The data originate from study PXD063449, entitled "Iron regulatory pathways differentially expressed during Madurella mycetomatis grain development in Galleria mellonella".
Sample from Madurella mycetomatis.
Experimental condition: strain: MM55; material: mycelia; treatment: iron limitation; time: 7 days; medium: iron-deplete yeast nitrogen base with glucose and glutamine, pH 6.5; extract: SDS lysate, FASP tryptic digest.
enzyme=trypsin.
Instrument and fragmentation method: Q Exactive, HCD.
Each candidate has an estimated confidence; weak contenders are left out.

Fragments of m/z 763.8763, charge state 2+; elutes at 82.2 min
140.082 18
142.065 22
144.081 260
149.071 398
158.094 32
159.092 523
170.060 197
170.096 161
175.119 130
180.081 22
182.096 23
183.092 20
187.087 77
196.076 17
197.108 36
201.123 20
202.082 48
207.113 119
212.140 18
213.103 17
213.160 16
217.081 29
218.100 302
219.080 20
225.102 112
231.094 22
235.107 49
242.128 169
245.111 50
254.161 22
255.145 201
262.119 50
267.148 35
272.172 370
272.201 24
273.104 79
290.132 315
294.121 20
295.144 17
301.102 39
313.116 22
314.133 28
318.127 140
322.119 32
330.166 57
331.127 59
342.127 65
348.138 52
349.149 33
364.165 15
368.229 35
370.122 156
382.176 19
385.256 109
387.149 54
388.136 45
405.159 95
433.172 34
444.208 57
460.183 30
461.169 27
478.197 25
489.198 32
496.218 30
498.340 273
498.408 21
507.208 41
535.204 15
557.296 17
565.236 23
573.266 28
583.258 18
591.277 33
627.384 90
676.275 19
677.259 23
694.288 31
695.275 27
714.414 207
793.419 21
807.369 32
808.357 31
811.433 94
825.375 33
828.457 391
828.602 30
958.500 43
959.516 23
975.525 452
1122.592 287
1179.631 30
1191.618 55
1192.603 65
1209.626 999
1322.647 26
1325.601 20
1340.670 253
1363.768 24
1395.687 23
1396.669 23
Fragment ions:
158.094 y1-17
159.092 imm W
175.119 y1
202.082 int NS
207.113 int SF-28
217.081 int SE
219.080 int MS
235.107 int SF
254.161 y2-18
255.145 y2-17
262.119 int FN
267.148 int FF-28
272.172 y2
290.132 a2
295.144 int FF
313.116 int NSE-18
318.127 b2
330.166 int SEL
331.127 int NSE
349.149 int FNS
364.165 int SFF-18
368.229 y3-17
382.176 int SFF
385.256 y3
387.149 b3-18
405.159 b3
444.208 int NSEL
496.218 int SFFN
498.340 y4
627.384 y5
714.414 y6
811.433 y7-17
828.457 y7
958.500 y8-17
975.525 y8
1122.592 y9
1191.618 y10-18
1192.603 y10-17
1209.626 y10
1322.647 y11-18
1340.670 y11
Putative peptide: WMSFFNSELLPR (confidence 0.99)
PTMs: none
Chemical formula: C72H103N17O18S
Calculated mass: 1525.7388 Da
Cleavages seen: 11 of 11
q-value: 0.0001
From protein: Elongation factor 1-gamma 1 (MMYC01_204766, A0A175W7C5)
Protein positions: 96-107
Species: Madurella mycetomatis
Order not shown by the fragments: none